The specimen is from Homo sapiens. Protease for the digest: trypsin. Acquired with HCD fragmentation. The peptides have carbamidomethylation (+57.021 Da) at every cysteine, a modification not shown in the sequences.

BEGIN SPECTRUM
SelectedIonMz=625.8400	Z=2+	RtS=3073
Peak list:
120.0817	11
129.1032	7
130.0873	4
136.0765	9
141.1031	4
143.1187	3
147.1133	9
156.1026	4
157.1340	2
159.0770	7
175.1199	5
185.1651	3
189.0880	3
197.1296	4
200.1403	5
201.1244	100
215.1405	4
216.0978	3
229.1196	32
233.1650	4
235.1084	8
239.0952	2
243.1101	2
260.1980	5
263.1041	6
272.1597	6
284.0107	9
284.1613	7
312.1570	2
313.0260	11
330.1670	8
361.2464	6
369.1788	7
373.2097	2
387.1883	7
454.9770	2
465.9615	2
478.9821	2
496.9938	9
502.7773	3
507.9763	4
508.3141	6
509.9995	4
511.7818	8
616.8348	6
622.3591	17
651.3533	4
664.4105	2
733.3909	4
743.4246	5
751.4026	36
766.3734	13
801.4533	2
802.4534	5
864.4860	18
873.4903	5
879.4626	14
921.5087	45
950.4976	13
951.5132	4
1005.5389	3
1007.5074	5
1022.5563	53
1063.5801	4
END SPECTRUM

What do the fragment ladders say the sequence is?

Charge 2+ and m/z 625.8400 put the neutral mass of the precursor at 1249.665 Da.

y ions: C-terminus first, starting mass water plus a proton (19.018):
y1 147.1133: +128.0955 = K
y2 260.1980: +113.0847 = L/I
y3 361.2464: +101.0484 = T
y4 508.3141: +147.0677 = F
y5 622.3591: +114.0450 = N
y6 751.4026: +129.0435 = E
y7 864.4860: +113.0834 = L/I
y8 921.5087: +57.0227 = G
y9 1022.5563: +101.0476 = T
Remaining mass between the last y ion and MH+: 228.12 = a gap (could be D + L/I, or E + V, in either order)

Beginning at a proton (1.007), read the b ions from the N-terminus:
b2 229.1196: +228.1123 = a gap (could be D + L/I, or E + V, or M + P, in either order)
b3 330.1670: +101.0474 = T
b4 387.1883: +57.0213 = G

Sequence with mass gaps: <gap 228.1123>TGLENFTLK. L = Leu or Ile.

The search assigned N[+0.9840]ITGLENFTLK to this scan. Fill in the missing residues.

- N[+0.9840]I: calculated 228.111, observed 228.1123
Peptide mass: 1249.655 Da (calculated).

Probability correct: 99%
Fragment assignments: 201.1244 -> a2; 1022.5563 -> y9; 921.5087 -> y8; 751.4026 -> y6; 229.1196 -> b2; 864.4860 -> y7; 622.3591 -> y5; 120.0817 -> F immonium; 147.1133 -> y1; 511.7818 -> y9++; 330.1670 -> b3; 159.0770 -> TG internal; 387.1883 -> b4; 369.1788 -> b4-H2O; 129.1032 -> y1-H2O; 272.1597 -> ITG internal; 361.2464 -> y3; 616.8348 -> p-H2O++; 508.3141 -> y4; 260.1980 -> y2; 733.3909 -> y6-H2O; 130.0873 -> y1-NH3; 197.1296 -> IT-H2O internal; 215.1405 -> IT internal; 502.7773 -> y9-H2O++; 1005.5389 -> y9-NH3; 312.1570 -> b3-H2O